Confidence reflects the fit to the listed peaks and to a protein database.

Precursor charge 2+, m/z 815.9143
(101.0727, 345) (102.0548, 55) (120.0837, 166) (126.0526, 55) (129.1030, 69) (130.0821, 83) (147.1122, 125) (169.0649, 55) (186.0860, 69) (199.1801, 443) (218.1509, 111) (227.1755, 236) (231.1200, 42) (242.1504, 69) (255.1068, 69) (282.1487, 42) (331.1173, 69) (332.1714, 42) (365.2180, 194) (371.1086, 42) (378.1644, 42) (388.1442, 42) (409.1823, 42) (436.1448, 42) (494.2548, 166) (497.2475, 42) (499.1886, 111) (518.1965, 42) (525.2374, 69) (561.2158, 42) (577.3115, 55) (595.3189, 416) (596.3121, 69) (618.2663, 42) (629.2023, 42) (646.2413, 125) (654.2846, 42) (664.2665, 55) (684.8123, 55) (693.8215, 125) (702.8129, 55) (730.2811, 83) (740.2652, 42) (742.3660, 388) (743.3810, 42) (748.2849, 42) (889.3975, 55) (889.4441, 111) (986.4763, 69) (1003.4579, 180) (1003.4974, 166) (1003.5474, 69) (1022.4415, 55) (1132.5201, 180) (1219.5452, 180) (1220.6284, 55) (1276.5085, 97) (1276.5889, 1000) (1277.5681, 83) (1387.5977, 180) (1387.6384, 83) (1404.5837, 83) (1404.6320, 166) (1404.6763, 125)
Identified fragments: immonium E at 102.05 | immonium F at 120.08 | y1-H2O+ at 129.10 | y1+ at 147.11 | internal-QG at 186.09 | a2+ at 199.18 | y2+ at 218.15 | b2+ at 227.18 | internal-LQ at 242.15 | y3+ at 365.22 | internal-FTE at 378.16 | internal-GSEN at 388.14 | y4+ at 494.25 | y5+ at 595.32 | y12-H2O++ at 693.82 | y12++ at 702.81 | b7+ at 742.37 | b8+ at 889.44 | y8-NH3+ at 986.48 | y8+ at 1003.50 | y9+ at 1132.52 | y10+ at 1219.55 | y11+ at 1276.59 | y12-NH3+ at 1387.60 | y12+ at 1404.63
Candidates, best first:
1) LLQGSENFFTEFAK [99%]
Chemical formula: C76H111N17O23
Error: +6.2 ppm
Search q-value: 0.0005
Measured neutral mass: 1629.814 Da
Residues whose order the peaks leave open: none

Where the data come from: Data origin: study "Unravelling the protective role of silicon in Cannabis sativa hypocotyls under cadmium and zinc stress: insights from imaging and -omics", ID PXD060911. This one is from Cannabis sativa. Experimental condition: material: hypocotyl; treatment: cadmium + silicon. Proteins were subjected to digestion with trypsin. Mass spectrometer: TripleTOF 6600. Fragmentation method: CID.